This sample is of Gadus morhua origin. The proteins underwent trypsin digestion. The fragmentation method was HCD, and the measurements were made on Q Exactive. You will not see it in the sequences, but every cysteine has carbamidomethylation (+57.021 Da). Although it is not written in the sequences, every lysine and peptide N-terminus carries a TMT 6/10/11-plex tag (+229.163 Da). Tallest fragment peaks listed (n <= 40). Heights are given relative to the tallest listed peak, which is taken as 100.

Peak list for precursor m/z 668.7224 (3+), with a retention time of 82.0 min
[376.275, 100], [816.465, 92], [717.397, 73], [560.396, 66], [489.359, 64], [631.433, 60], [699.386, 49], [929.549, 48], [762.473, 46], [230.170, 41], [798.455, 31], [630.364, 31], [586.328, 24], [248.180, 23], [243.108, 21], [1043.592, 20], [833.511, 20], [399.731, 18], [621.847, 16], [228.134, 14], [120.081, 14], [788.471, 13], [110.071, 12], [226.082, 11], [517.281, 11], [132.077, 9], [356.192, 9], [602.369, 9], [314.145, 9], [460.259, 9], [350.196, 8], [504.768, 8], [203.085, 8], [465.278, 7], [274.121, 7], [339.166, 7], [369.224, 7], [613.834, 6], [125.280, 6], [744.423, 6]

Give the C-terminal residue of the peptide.
It is lysine (K).

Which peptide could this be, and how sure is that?
TEGLSVLNQAMAAIK
Conf.: confident, 99%

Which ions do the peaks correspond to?
376.275 -> y1; 816.465 -> b6; 717.397 -> b5; 560.396 -> y3; 489.359 -> y2; 631.433 -> y4; 699.386 -> b5-H2O; 929.549 -> b7; 762.473 -> y5; 230.170 -> cleaved tag; 798.455 -> b6-H2O; 630.364 -> b4; 243.108 -> int NQ; 1043.592 -> b8; 833.511 -> y6; 228.134 -> int LN; 788.471 -> a6; 517.281 -> b3; 356.192 -> int LNQ; 602.369 -> a4; 314.145 -> int NQA; 460.259 -> b2; 203.085 -> int AM; 274.121 -> int AMA